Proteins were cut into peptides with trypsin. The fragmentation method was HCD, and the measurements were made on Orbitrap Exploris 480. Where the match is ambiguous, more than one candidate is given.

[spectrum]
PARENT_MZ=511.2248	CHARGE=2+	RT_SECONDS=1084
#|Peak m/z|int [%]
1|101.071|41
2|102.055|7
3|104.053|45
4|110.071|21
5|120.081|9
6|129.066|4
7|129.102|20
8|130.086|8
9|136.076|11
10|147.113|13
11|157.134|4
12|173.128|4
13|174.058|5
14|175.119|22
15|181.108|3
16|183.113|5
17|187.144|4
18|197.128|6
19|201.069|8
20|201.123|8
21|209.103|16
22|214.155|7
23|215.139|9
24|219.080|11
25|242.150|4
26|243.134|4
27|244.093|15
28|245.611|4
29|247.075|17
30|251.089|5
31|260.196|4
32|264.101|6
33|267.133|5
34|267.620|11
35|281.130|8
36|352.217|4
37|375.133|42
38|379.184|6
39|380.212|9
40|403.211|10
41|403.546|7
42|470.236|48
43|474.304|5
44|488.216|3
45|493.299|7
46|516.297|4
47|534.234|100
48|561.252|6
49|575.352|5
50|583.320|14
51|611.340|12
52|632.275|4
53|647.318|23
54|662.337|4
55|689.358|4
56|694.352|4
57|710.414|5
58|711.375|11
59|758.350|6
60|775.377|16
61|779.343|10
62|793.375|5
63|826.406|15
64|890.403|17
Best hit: MDQLPM[Oxidation]DR (confidence 0.99)
Molecular formula: C40H68N12O15S2 | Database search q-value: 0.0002 | Protein match: Ribonuclease J (rnj, D6BA17) | Organism: Streptomyces albidoflavus | Neutral mass: 1020.435 Da | Order not shown by the fragments: P5-D7
Peak assignments: 534.234 y4; 470.236 y4-CH4SO; 104.053 immonium M; 375.133 b3; 101.071 immonium Q; 647.318 y5; 175.119 y1; 890.403 y7; 247.075 b2; 775.377 y6; 826.406 y7-CH4SO; 244.093 internal-DQ; 583.320 y5-CH4SO; 711.375 y6-CH4SO; 267.620 y4²⁺; 219.080 a2; 214.155 internal-QL-CO; 379.184 y6-H2O²⁺; 758.350 y6-NH3; 242.150 internal-QL; 488.216 b4